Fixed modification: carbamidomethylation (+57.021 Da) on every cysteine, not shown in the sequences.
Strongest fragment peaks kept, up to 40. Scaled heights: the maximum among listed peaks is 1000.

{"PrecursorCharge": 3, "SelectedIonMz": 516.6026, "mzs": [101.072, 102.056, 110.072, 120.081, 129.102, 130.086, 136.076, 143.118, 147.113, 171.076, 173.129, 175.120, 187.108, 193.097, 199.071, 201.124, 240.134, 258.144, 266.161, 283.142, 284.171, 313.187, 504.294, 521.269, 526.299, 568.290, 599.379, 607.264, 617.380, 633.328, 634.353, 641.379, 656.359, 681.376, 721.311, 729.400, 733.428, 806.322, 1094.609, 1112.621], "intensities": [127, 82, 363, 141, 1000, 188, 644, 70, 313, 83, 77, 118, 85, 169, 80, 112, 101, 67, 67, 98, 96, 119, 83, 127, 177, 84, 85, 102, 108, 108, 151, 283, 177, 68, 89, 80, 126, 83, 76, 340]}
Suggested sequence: QSGYGGQTKPIFHK
P(correct): 90%
Chemical formula: C70H106N20O20; Explained intensity: 57%; Bonds covered: 4 of 13; Protein: Large ribosomal subunit protein eL42 (RPL44, P17843); Residues: 47-60; Taxon: Trypanosoma brucei; Residues the ladder does not order: Q1-Y4, G5-K9, P10-F12
Fragment matches: y1-H2O (129.102) | imm. Y (136.076) | imm. H (110.072) | y10 (1112.621) | y1 (147.113) | y5 (641.379) | y1-NH3 (130.086) | imm. F (120.081) | a1 (101.072) | y2 (284.171) | b2-NH3 (199.071) | y10-H2O (1094.609) | y2-H2O (266.161)

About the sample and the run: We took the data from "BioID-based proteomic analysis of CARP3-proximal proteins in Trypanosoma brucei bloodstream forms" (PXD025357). The sample material stems from Trypanosoma brucei. The study asks which proteins lie close to the flagellar tip protein CARP3, which is needed for social motility and tsetse fly salivary gland colonization in Trypanosoma brucei. Conditions of this sample: material: cells; time: bloodstream form. The digestion used trypsin. The mass spectrometer used for acquisition was Q Exactive. Fragment peaks have been charge-reduced to 1+ wherever their charge could be determined.